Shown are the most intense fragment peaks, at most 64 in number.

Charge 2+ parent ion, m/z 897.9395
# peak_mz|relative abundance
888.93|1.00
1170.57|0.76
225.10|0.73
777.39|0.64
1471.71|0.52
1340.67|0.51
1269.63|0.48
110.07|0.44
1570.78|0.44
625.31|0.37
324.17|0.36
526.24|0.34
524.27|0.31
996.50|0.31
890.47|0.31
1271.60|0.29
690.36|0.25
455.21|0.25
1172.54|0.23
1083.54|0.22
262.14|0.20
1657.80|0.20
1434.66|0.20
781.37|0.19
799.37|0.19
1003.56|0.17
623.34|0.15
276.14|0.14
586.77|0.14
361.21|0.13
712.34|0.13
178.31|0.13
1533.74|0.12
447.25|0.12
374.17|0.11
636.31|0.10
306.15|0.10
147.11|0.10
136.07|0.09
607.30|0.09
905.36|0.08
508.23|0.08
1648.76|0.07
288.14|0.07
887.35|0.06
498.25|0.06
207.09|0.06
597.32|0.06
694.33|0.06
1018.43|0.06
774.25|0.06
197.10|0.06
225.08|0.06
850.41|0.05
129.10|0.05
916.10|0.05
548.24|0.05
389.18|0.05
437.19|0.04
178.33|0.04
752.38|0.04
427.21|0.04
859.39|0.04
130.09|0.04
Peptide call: HSVMAVSSPFEVYVDK, 0.99
PTMs: none
Elemental formula: C81H123N19O25S
Residues the ladder does not order: P9-F10
Explained peaks: parent-H2O²⁺ at 888.93, y10 at 1170.57, b2 at 225.10, y14-NH3²⁺ at 777.39, y13 at 1471.71, y12 at 1340.67, y11 at 1269.63, immonium H at 110.07, y14 at 1570.78, b6 at 625.31, b3 at 324.17, b5 at 526.24, y4 at 524.27, y8 at 996.50, b12 at 1271.60, b4 at 455.21, b11 at 1172.54, y9 at 1083.54, y2 at 262.14, y15 at 1657.80, b13 at 1434.66, b8-H2O at 781.37, b8 at 799.37, y5 at 623.34, b11²⁺ at 586.77, y3 at 361.21, b7 at 712.34, b14 at 1533.74, internal-PFE at 374.17, b12²⁺ at 636.31, b3-H2O at 306.15, y1 at 147.11, immonium Y at 136.07, b6-H2O at 607.30, b5-H2O at 508.23, b15 at 1648.76, a5 at 498.25, b2-H2O at 207.09, a6 at 597.32, b7-H2O at 694.33, a2 at 197.10, y1-H2O at 129.10, internal-SVMA at 389.18, b4-H2O at 437.19, y6 at 752.38, a4 at 427.21, y1-NH3 at 130.09

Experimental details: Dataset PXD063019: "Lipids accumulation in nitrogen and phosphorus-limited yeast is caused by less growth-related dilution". The study's record names Yarrowia lipolytica and Rhodotorula toruloides. Conditions of this sample: strain: IFO0880; material: cells; method: label-free data-dependent acquisition, Orbitrap Fusion Lumos. The digesting enzyme was trypsin. Peptide fragmentation: HCD.